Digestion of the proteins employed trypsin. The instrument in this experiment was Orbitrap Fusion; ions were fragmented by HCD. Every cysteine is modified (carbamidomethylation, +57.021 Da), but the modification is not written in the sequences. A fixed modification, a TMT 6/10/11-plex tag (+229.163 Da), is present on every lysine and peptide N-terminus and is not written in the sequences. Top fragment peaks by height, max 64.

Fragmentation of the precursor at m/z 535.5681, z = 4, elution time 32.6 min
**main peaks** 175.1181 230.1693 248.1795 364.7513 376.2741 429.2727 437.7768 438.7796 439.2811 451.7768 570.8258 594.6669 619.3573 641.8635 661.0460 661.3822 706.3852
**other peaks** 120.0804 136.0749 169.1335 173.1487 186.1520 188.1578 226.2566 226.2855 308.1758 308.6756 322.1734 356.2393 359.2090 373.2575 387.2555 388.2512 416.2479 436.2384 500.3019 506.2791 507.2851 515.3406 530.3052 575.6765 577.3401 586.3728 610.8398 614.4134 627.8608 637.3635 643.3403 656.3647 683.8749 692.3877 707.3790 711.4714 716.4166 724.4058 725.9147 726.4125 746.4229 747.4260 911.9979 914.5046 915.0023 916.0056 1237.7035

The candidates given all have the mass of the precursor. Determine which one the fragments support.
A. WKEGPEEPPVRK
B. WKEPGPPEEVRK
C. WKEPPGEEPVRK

C = WKEPPGEEPVRK. Ion matches (b and y): 9 for A, 10 for B and 14 for C.

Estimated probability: 0.99
Peak labels:
230.17: whole tag
356.24: y4-NH3^2+
364.75: y4^2+
376.27: y1
387.26: b2^2+
388.25: a1
416.25: b1
429.27: y5^2+
451.78: b3^2+
500.30: b4^2+
570.83: y8^2+
577.34: b6^2+
610.84: y9-NH3^2+
614.41: y3-NH3
619.36: y9^2+
641.86: b7^2+
683.87: y10^2+
706.39: b8^2+
711.47: y4-NH3
1237.70: y9